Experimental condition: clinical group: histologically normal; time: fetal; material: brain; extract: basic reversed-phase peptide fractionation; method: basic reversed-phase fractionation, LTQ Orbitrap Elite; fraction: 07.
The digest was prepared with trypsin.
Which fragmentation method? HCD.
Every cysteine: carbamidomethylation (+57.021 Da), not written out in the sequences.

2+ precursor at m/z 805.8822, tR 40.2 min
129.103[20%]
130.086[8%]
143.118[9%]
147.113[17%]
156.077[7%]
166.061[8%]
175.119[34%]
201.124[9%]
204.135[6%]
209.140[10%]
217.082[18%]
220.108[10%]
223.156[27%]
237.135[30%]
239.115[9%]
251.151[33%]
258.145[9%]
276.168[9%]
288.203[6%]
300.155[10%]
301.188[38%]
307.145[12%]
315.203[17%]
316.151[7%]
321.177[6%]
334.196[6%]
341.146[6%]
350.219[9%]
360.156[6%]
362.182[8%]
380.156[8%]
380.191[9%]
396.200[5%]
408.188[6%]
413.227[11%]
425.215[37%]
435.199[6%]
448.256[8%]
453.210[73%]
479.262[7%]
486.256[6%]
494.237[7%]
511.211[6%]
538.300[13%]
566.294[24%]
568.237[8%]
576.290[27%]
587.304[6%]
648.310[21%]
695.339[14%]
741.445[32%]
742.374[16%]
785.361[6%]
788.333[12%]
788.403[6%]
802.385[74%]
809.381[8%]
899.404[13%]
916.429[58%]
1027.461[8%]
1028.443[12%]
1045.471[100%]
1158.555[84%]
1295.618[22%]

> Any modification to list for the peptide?
No.

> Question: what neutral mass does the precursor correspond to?
1609.750 Da, found by subtracting 1.00728 from the m/z and multiplying the difference by 2.

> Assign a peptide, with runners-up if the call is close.
TDVHLENPEYHTR
P(correct): 0.99

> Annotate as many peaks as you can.
y1: 175.119
internal VH-CO: 209.140
b2: 217.082
internal HL-CO: 223.156
internal VH: 237.135
internal HT: 239.115
internal HL: 251.151
y2: 276.168
b3: 316.151
internal ENP: 341.146
internal VHL: 350.219
internal HLE-H2O: 362.182
internal HLE: 380.191
y3-NH3: 396.200
y3: 413.227
a4: 425.215
b4-H2O: 435.199
b4: 453.210
internal VHLE: 479.262
internal HLEN: 494.237
a5: 538.300
b5: 566.294
y4: 576.290
y10²⁺: 648.310
b6: 695.339
y6-NH3: 785.361
y6: 802.385
b7: 809.381
y7-NH3: 899.404
y7: 916.429
y8-H2O: 1027.461
y8-NH3: 1028.443
y8: 1045.471
y9: 1158.555
y10: 1295.618